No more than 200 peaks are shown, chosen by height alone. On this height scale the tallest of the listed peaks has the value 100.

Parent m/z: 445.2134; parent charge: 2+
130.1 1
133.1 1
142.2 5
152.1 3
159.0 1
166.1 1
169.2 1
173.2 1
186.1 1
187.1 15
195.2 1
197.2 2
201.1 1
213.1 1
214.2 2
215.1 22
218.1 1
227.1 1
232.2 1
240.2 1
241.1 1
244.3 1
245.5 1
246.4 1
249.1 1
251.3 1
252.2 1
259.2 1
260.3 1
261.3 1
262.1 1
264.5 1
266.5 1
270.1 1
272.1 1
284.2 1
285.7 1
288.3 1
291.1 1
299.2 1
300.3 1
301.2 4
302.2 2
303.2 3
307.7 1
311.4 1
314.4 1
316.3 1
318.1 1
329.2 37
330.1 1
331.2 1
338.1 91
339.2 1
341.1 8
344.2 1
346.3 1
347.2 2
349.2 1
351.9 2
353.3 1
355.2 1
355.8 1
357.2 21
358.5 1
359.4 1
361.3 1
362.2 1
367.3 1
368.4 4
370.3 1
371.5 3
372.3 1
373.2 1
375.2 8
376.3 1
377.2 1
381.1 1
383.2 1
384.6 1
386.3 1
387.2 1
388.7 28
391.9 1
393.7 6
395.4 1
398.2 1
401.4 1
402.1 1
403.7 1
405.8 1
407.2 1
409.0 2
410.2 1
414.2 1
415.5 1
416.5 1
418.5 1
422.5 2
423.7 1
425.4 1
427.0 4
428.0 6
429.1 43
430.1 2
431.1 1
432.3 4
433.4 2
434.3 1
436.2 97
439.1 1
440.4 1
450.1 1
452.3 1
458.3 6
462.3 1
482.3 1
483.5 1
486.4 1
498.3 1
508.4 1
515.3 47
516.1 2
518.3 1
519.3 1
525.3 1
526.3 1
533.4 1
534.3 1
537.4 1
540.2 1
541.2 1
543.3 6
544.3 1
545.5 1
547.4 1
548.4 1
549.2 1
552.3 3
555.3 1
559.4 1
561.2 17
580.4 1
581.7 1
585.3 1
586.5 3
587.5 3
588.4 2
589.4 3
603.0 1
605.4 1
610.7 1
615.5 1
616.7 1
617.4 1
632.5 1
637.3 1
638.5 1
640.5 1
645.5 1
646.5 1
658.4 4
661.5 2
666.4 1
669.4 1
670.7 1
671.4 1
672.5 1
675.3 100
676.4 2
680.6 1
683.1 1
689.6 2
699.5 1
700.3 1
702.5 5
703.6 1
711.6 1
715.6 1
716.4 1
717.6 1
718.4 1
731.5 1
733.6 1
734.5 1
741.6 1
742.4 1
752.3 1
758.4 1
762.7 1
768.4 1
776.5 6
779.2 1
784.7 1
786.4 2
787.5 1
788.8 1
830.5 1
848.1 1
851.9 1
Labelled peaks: 329.2 [y3 +PGR] | 458.3 [y4 +E] | 515.3 [y5 +G] | 675.3 [y6 +C(cam)] | 338.1 [y6++] | 776.5 [y7 +T] | 388.7 [y7++] | 215.1 [b2 +LT] | 375.2 [b3 +C(cam)] | 432.3 [b4 +G] | 561.2 [b5 +E] | 357.2 [b3-H2O] | 543.3 [b5-H2O] | 187.1 [a2] | 436.2 [prec-H2O++] | 376.3 [b3 13C] | 544.3 [b5-H2O 13C] | 676.4 [y6 13C]
Possible sequences:
  LTC(cam)GEPGR: 0.99
Calculated monoisotopic mass: 888.4124 Da
Share of listed intensity explained: 70%
Bond coverage: 5 of 7
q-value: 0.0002
Source protein: Uncharacterized isochorismatase family protein PncA (pncA, O32091)
Protein positions: 21-28
Precursor neutral mass: 888.412 Da

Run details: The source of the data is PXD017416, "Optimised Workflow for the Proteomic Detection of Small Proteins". Origin (species): Bacillus subtilis subsp. subtilis str. 168. Proteins were proteolysed with trypsin. Fragmentation was done with CID. Fragment m/z values are accurate only to about 0.5.